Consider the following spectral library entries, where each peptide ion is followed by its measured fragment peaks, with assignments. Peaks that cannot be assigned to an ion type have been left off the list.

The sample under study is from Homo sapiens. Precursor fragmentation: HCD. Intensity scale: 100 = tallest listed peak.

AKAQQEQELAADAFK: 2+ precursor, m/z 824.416
1249.610 = 64.1 <y11>
1232.586 = 35.5 <y11-NH3>
1231.593 = 8.5 <y11-H2O>
1121.548 = 69.0 <y10>
1103.526 = 8.5 <y10-H2O>
992.504 = 51.9 <y9>
975.482 = 20.5 <y9-NH3>
864.446 = 53.0 <y8>
735.406 = 45.2 <y7>
724.852 = 10.2 <y13^2+>
716.345 = 15.9 <y13-NH3^2+>
689.340 = 3.5 <y12^2+>
680.826 = 13.1 <y12-NH3^2+>
680.339 = 15.5 <y12-H2O^2+>
625.307 = 18.9 <y11^2+>
622.321 = 70.9 <y6>
616.302 = 55.4 <y11-H2O^2+>
551.284 = 43.4 <y5>
480.245 = 26.0 <y4>
457.204 = 20.9 <int(AQQE)>
386.168 = 10.9 <int(QQE)>
365.218 = 21.7 <y3>
328.162 = 32.8 <int(AQQ)>
294.181 = 16.5 <y2>
258.108 = 33.8 <int(QE)>
257.126 = 6.3 <int(QQ)>
240.098 = 13.7 <int(QE-H2O)>
200.103 = 100.0 <int(AQ)>
172.108 = 6.0 <int(AQ-CO)>
147.113 = 25.5 <y1>
130.087 = 9.9 <y1-NH3>
129.102 = 16.0 <y1-H2O>
120.082 = 6.2 <imm. F>
101.071 = 30.1 <imm. Q>
P(correct): 90%

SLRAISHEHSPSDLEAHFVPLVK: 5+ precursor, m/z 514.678
894.479 = 22.4 <b8>
865.928 = 13.5 <b16^2+>
830.412 = 16.6 <b15^2+>
765.884 = 9.6 <b14^2+>
765.438 = 7.7 <b7>
726.401 = 13.1 <y13^2+>
709.345 = 29.5 <b13^2+>
705.354 = 26.2 <b19^3+>
702.455 = 19.9 <y6>
700.841 = 11.3 <b13-H2O^2+ M+1>
700.336 = 11.1 <b13-H2O^2+>
677.875 = 24.1 <y12^2+>
672.330 = 24.3 <b18^3+>
634.357 = 15.0 <y11^2+>
623.308 = 24.0 <b17^3+>
576.845 = 13.7 <y10^2+>
559.790 = 49.0 <b10^2+>
555.387 = 11.6 <y5>
550.784 = 27.7 <b10-H2O^2+>
541.348 = 8.4 <b5>
511.677 = 17.0 <p-NH3^5+ M+2>
511.475 = 26.9 <p-NH3^5+ M+1>
511.275 = 45.2 <p-NH3^5+>
511.080 = 25.3 <p-H2O^5+>
484.602 = 24.5 <y13^3+>
473.234 = 19.7 <b13^3+>
456.322 = 39.9 <y4>
455.780 = 16.4 <y8^2+>
447.744 = 8.7 <b8^2+>
420.262 = 12.3 <y7^2+>
373.528 = 14.7 <b10^3+>
310.213 = 10.1 <int(VPL)>
246.181 = 20.0 <y2>
225.100 = 10.0 <int(SH)>
211.144 = 14.2 <int(PL)>
201.124 = 10.8 <b2>
183.150 = 8.3 <int(PL-CO)>
173.129 = 17.1 <a2>
147.113 = 55.8 <y1>
130.087 = 42.9 <y1-NH3>
129.103 = 39.6 <y1-H2O>
120.081 = 47.4 <imm. F>
110.072 = 100.0 <imm. H>
102.055 = 14.2 <imm. E>
P(correct): 99%

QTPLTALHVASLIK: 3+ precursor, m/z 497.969
1052.650 = 30.6 <y10>
951.598 = 14.0 <y9>
880.559 = 15.6 <y8>
767.478 = 49.4 <y7>
707.405 = 14.0 <b7-H2O>
633.375 = 19.0 <int(PLTALH)>
631.895 = 77.3 <y12^2+>
630.421 = 55.6 <y6>
622.888 = 15.1 <y12-H2O^2+>
583.370 = 30.8 <y11^2+>
551.307 = 18.1 <b11-H2O^2+>
531.352 = 42.2 <y5>
526.828 = 83.1 <y10^2+>
507.791 = 15.0 <b10-H2O^2+>
491.966 = 45.6 <p-H2O^3+>
423.233 = 15.2 <b8-NH3^2+>
422.738 = 28.6 <b8-H2O^2+>
421.600 = 98.6 <y12^3+>
384.243 = 57.4 <y7^2+>
383.229 = 21.3 <int(PLTA)>
312.191 = 14.8 <int(TPL)>
230.114 = 35.1 <b2>
213.087 = 19.4 <b2-NH3>
212.103 = 48.2 <b2-H2O>
211.144 = 31.6 <int(PL)>
202.118 = 38.5 <a2>
201.124 = 15.5 <int(SL)>
183.150 = 84.1 <int(PL-CO)>
147.113 = 100.0 <y1>
130.086 = 76.2 <y1-NH3>
129.102 = 67.6 <y1-H2O>
110.072 = 79.7 <imm. H>
101.072 = 18.3 <a1>
P(correct): 99%

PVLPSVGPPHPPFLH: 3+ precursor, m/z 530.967
1184.616 = 3.8 <y11>
998.524 = 11.1 <y9>
941.499 = 8.2 <y8>
844.445 = 4.2 <y7>
718.412 = 3.4 <b14^2+>
697.885 = 38.4 <y13^2+>
688.879 = 3.4 <y13-H2O^2+>
650.391 = 2.7 <b7>
641.343 = 100.0 <y12^2+>
632.334 = 4.0 <y12-H2O^2+>
610.337 = 28.1 <y5>
592.815 = 8.6 <y11^2+>
549.300 = 7.2 <y10^2+>
513.287 = 3.6 <y4>
499.767 = 6.4 <y9^2+>
491.280 = 4.0 <b10^2+>
471.255 = 6.6 <y8^2+>
465.593 = 9.1 <y13^3+>
455.268 = 3.4 <int(PPFL)>
427.897 = 7.6 <y12^3+>
341.184 = 4.3 <int(PSVG)>
310.214 = 39.0 <b3>
305.672 = 6.0 <y5^2+>
284.162 = 3.1 <int(PSV)>
269.162 = 3.3 <y2>
266.151 = 4.5 <int(PSV-H2O)>
197.129 = 87.5 <b2>
185.093 = 4.4 <int(PS)>
169.134 = 51.9 <a2>
156.077 = 30.8 <y1>
120.082 = 2.9 <imm. F>
110.072 = 7.5 <imm. H>
P(correct): 99%